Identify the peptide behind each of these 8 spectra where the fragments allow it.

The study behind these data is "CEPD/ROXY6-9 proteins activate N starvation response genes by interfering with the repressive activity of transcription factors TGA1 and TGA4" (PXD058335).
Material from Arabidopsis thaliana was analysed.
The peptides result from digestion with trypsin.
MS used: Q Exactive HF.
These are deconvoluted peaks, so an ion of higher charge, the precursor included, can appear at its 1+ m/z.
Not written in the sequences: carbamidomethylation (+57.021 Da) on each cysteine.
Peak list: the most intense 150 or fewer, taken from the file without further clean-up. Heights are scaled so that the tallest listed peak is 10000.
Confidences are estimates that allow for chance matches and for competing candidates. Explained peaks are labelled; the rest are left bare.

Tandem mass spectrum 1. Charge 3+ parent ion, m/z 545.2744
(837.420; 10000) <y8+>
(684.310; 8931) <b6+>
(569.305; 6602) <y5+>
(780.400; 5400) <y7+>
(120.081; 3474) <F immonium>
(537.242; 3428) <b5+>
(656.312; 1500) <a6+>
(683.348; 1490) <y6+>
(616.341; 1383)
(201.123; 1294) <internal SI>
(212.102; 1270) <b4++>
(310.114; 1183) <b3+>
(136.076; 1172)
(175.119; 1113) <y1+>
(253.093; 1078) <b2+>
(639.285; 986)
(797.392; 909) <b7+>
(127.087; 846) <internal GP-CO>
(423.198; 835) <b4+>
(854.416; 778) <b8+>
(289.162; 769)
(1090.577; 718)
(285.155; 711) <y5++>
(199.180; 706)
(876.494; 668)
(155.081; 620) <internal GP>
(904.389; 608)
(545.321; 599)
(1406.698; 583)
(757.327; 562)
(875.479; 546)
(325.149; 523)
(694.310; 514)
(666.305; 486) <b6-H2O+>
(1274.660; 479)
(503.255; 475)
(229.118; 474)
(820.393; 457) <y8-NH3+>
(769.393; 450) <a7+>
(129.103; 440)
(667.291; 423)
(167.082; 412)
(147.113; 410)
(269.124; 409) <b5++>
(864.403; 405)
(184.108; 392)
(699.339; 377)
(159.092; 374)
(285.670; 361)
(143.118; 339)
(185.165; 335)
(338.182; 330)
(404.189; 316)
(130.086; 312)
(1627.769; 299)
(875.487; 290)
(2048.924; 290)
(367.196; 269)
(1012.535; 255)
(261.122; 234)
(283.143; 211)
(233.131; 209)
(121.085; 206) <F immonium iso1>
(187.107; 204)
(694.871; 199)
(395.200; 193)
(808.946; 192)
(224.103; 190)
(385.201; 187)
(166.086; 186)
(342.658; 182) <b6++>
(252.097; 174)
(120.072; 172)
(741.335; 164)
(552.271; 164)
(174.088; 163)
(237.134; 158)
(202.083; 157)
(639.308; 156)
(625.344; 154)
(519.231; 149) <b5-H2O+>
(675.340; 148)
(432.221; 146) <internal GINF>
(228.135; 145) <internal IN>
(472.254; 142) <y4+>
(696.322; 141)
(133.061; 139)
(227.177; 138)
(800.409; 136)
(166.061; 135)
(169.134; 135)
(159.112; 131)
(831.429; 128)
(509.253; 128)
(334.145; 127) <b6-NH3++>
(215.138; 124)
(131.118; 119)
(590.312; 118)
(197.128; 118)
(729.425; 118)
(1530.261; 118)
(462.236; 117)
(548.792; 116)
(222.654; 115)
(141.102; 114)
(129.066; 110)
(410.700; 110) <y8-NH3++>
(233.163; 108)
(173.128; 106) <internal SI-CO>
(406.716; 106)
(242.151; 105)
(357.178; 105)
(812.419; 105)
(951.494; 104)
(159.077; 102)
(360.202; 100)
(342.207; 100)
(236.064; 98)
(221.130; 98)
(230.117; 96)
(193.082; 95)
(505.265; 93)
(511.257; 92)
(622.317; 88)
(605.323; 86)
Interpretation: DHGINFIGPNPD(-h2o)SIR
Posterior probability: 75%
Not ruled out: DHGINFIGPNPDS(-h2o)IR (prob. 15%)
These differ only in where the modification sits.

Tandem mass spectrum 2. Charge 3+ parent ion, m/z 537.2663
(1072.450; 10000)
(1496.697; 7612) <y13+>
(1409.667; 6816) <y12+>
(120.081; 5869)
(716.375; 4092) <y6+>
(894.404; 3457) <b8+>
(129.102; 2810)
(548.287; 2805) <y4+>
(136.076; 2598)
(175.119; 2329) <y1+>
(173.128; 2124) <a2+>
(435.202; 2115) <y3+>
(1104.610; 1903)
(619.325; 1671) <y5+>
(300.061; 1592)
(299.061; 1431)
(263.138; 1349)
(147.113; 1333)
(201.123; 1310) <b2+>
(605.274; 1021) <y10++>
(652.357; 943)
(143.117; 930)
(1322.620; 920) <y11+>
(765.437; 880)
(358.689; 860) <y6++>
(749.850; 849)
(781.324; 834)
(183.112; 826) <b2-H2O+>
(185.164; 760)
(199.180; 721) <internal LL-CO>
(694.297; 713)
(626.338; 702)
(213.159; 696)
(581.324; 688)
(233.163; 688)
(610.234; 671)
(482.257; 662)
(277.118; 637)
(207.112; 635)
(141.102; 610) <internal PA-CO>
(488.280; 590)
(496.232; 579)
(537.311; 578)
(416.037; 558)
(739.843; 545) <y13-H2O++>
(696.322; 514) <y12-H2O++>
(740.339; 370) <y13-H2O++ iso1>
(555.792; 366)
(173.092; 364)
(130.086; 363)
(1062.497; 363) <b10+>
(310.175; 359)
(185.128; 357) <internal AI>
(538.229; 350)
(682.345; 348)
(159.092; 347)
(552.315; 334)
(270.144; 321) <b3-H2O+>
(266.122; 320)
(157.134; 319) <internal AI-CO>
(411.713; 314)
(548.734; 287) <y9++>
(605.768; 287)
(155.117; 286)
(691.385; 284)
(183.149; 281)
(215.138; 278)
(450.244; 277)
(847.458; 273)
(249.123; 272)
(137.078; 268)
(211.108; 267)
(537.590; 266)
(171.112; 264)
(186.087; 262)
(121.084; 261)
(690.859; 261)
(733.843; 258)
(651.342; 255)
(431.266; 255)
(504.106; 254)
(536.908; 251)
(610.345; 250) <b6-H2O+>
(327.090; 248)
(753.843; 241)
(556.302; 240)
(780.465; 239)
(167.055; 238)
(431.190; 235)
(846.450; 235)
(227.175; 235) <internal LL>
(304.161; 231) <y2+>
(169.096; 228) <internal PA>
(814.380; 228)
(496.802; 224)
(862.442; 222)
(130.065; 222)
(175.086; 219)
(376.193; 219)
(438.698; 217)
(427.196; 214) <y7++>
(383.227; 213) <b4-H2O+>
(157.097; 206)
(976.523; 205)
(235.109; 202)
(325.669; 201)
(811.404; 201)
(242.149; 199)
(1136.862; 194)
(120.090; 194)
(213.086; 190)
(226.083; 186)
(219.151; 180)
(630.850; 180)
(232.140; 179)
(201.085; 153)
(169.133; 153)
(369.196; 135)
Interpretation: LSSLLNEDPAIMER + a sodium ion in place of a proton (+21.982 Da) (site open)
Posterior probability: 90%

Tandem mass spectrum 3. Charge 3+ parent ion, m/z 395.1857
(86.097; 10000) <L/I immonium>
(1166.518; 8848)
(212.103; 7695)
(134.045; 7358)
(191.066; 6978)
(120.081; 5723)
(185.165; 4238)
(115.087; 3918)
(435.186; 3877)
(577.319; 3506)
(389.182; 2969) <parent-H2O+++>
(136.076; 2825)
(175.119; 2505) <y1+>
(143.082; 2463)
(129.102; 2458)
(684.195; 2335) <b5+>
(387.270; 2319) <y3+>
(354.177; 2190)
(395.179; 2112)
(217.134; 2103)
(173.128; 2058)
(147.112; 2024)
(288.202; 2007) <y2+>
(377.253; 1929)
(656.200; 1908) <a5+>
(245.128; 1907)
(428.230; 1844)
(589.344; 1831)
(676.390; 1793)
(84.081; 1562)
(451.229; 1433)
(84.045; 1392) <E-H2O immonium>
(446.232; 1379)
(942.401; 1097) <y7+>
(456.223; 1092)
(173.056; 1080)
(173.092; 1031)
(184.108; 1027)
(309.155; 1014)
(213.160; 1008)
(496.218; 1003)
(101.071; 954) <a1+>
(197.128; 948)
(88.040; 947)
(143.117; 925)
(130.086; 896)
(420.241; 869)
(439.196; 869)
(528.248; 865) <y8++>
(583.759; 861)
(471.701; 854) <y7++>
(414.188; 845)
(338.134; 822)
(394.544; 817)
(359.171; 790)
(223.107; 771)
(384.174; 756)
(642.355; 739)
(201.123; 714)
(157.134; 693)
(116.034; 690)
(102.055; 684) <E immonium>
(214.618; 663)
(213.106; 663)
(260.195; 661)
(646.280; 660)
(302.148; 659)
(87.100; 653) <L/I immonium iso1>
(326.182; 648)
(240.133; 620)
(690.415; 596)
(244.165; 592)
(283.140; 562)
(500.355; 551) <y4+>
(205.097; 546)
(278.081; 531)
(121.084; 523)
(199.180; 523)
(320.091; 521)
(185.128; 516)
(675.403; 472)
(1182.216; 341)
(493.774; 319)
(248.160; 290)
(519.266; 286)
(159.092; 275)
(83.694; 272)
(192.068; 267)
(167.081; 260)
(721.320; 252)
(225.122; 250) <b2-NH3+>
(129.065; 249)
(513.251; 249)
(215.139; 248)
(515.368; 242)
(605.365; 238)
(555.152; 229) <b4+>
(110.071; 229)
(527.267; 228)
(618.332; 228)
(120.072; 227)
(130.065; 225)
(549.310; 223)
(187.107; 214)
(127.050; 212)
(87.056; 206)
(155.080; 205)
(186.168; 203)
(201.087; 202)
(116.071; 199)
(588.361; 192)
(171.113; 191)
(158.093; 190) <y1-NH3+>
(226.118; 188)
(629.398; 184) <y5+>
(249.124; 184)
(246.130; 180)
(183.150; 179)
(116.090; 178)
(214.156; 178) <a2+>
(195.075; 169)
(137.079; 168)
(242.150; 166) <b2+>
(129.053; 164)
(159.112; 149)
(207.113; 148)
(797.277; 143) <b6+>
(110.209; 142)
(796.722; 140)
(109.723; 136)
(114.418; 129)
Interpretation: QLDCELVIR with a calcium ion in place of two protons (+37.947 Da) (unlocalised)
Posterior probability: 35%
Not ruled out: QLDCEIVIR, carrying a calcium ion in place of two protons (+37.947 Da) at an undetermined site (prob. 35%)
Mass alone cannot separate the I and L versions.

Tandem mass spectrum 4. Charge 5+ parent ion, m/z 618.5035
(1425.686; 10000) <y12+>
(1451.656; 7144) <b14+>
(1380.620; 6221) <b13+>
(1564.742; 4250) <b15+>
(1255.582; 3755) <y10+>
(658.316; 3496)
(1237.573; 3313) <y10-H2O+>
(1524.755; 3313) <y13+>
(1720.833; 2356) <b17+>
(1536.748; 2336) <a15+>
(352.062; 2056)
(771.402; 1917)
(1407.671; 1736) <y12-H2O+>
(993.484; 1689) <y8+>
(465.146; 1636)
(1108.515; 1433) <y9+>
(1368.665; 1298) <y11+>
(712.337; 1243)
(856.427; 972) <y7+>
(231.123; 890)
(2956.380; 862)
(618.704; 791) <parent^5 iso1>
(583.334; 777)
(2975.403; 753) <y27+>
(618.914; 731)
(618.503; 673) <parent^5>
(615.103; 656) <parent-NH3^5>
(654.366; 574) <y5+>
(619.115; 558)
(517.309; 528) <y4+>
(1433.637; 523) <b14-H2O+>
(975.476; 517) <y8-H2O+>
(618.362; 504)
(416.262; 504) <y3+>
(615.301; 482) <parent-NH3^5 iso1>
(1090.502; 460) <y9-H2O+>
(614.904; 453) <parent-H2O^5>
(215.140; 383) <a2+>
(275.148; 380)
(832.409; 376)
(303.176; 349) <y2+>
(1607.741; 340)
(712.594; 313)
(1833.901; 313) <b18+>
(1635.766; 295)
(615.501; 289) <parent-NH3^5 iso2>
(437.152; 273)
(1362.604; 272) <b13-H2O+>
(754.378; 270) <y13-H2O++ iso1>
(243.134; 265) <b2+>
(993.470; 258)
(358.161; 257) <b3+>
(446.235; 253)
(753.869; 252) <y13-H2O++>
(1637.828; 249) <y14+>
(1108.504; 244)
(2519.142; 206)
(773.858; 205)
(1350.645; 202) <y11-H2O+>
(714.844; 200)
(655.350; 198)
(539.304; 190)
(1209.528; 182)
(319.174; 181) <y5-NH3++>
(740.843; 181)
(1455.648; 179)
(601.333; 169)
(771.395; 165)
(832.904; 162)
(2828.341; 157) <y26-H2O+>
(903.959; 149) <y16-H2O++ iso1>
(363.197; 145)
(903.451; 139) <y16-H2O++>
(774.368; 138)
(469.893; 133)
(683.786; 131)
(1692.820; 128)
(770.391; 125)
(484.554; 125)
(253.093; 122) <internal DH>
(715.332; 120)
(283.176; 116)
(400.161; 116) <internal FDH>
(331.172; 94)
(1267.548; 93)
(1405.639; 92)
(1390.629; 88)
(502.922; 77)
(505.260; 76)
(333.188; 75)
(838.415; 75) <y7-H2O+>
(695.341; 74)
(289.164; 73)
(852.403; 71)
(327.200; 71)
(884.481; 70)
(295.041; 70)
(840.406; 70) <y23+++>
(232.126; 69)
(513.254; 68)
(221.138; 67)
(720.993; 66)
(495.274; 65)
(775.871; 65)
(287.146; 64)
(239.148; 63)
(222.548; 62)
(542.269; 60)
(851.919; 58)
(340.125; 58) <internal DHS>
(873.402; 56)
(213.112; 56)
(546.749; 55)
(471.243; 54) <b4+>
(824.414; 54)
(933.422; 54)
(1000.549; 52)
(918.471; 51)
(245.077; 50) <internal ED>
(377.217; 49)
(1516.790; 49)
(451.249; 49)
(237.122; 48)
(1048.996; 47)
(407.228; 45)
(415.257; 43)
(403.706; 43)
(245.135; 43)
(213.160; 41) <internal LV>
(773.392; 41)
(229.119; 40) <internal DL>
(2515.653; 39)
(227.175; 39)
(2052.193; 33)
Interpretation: IEDLVSASLAVEDALVGLFDHSDHTLQR + a calcium ion in place of two protons (+37.947 Da) (site open)
Posterior probability: 90%

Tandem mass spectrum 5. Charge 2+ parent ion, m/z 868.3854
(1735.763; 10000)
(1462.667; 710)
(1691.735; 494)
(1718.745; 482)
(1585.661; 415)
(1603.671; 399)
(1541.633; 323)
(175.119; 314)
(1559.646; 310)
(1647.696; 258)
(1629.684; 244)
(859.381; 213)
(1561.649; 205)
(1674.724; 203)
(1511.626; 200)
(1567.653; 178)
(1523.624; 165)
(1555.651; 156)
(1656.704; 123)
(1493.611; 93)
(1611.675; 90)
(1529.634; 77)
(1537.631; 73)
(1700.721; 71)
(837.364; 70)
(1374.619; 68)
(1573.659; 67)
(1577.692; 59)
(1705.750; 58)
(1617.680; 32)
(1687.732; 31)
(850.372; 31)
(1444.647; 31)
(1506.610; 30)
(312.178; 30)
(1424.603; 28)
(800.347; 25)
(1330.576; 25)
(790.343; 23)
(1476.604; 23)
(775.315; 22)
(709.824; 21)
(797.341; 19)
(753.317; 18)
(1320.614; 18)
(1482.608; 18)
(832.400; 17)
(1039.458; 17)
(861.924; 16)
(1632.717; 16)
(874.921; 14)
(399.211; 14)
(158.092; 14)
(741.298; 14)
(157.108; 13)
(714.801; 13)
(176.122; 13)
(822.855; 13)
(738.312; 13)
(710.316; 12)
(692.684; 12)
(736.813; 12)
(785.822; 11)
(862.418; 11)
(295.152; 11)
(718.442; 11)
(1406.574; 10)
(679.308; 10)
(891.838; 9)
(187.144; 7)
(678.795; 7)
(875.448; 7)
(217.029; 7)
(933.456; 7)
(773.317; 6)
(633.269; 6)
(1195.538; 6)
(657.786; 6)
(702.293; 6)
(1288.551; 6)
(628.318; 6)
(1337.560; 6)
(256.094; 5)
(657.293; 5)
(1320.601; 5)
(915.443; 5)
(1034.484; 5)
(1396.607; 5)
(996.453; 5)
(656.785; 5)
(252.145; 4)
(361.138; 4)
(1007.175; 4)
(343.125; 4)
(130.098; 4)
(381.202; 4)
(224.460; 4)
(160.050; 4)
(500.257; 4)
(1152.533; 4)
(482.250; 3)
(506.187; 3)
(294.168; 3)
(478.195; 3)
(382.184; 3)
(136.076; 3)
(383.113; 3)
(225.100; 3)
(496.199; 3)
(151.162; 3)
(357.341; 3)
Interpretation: no reliable match

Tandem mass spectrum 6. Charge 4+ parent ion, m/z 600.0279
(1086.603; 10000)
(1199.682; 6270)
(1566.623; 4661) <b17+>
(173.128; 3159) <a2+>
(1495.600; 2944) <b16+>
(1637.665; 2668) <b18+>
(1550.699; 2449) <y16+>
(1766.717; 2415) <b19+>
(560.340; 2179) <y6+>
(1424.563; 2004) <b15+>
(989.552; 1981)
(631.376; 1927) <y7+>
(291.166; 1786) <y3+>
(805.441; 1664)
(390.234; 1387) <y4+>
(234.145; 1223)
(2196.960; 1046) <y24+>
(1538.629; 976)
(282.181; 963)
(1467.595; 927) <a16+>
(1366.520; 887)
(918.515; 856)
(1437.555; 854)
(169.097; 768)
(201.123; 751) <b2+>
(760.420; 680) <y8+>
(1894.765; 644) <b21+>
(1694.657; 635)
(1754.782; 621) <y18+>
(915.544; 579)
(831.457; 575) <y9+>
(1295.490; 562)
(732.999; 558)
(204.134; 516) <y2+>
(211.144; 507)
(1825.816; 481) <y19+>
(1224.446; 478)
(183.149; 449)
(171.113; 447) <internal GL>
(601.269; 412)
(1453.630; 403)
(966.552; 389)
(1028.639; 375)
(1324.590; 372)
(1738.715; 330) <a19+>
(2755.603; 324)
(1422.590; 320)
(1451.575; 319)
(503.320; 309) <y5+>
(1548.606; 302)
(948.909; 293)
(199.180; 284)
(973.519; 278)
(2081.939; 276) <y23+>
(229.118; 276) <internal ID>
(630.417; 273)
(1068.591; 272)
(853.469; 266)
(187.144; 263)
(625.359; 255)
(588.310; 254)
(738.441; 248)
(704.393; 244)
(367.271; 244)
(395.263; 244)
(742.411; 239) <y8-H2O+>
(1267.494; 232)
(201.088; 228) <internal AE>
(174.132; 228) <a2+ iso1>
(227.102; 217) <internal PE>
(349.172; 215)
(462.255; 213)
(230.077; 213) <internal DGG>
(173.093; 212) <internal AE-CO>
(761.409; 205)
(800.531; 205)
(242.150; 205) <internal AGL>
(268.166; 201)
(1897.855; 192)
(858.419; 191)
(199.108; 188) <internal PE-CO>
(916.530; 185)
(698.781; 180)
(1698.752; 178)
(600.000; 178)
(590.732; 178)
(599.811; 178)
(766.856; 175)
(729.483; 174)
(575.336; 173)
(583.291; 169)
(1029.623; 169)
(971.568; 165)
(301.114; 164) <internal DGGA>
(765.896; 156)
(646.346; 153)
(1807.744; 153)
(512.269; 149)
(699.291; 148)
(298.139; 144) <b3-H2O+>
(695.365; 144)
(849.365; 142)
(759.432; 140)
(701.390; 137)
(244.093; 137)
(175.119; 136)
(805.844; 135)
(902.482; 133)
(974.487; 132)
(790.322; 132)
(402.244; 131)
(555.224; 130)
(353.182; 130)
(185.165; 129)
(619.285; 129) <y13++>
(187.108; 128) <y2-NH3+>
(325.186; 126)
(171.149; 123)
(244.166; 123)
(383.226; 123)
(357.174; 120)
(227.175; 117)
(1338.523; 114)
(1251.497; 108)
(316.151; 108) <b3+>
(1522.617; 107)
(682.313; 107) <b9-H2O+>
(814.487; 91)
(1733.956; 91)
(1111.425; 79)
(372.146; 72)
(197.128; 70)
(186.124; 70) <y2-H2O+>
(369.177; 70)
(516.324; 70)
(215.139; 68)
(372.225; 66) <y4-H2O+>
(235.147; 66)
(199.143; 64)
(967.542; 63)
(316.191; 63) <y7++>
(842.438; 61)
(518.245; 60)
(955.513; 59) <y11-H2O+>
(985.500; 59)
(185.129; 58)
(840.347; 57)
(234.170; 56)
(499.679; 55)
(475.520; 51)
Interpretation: SIDGGAAAGFPESPEAAAEAGLVSGK + a calcium ion in place of two protons (+37.947 Da) (site open)
Posterior probability: 90%

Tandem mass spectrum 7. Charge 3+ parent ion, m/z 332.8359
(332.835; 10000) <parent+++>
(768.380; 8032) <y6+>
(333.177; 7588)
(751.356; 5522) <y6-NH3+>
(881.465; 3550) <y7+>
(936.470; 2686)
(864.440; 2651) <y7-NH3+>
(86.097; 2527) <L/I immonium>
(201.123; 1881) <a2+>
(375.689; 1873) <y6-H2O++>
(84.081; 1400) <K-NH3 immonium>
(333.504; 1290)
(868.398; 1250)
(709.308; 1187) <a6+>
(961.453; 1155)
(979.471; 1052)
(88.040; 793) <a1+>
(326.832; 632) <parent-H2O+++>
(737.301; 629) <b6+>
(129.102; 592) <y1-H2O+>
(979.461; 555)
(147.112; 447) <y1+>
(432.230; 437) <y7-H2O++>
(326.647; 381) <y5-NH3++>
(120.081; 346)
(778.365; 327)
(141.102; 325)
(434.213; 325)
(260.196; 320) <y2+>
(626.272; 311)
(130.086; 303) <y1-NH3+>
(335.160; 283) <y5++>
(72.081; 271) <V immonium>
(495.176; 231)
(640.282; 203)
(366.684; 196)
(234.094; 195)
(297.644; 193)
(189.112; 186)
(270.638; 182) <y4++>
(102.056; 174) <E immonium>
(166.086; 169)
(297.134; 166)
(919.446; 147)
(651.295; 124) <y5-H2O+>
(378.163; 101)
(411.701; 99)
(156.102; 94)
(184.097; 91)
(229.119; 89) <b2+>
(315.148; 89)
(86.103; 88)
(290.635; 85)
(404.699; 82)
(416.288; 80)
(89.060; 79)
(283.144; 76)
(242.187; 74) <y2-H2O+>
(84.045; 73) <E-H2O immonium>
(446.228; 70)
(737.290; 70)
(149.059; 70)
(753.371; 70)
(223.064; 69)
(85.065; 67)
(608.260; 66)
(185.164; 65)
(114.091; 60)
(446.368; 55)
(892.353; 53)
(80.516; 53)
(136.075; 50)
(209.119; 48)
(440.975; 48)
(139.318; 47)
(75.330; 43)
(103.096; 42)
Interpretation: DIVELELK with a calcium ion in place of two protons (+37.947 Da); the site is not settled
Posterior probability: 90%

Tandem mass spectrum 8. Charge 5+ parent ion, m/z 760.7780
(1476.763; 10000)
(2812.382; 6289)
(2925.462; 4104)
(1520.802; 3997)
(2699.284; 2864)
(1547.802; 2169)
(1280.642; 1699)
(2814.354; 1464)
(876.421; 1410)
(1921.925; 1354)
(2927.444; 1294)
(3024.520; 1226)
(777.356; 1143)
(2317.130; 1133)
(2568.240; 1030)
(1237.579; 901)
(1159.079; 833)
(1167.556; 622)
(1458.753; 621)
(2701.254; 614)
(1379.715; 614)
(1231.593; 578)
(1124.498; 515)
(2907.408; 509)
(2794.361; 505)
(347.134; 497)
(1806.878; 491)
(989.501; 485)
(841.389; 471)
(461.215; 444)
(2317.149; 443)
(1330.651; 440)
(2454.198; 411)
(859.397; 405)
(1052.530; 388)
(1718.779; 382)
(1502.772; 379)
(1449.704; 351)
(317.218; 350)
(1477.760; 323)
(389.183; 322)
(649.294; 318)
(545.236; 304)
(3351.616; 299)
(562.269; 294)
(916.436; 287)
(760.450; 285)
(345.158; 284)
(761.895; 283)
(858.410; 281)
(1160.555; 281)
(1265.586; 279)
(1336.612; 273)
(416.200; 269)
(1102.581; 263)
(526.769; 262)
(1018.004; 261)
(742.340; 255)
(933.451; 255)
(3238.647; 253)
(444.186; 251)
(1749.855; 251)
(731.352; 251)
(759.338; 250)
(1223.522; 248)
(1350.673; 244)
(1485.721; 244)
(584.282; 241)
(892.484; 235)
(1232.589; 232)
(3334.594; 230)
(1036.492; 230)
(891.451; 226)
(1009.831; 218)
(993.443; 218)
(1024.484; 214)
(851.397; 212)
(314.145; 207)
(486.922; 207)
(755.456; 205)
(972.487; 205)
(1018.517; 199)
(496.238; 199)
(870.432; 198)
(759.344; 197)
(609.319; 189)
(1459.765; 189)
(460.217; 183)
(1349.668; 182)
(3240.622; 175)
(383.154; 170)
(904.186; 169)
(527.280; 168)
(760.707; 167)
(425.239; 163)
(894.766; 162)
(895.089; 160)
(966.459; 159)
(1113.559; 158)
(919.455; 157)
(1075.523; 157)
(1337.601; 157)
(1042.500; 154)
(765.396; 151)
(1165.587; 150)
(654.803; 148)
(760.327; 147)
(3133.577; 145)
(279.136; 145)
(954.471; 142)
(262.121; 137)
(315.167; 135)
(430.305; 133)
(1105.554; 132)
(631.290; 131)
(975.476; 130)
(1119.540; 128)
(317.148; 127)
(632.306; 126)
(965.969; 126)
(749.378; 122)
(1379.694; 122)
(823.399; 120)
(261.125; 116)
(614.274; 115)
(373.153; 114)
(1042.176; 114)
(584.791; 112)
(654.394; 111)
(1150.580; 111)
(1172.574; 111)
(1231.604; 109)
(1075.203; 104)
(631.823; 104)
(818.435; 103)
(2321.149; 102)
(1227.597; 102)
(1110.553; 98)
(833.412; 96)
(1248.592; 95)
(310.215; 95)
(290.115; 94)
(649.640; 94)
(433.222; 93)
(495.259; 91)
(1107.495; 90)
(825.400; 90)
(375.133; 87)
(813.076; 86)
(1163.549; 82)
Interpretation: unknown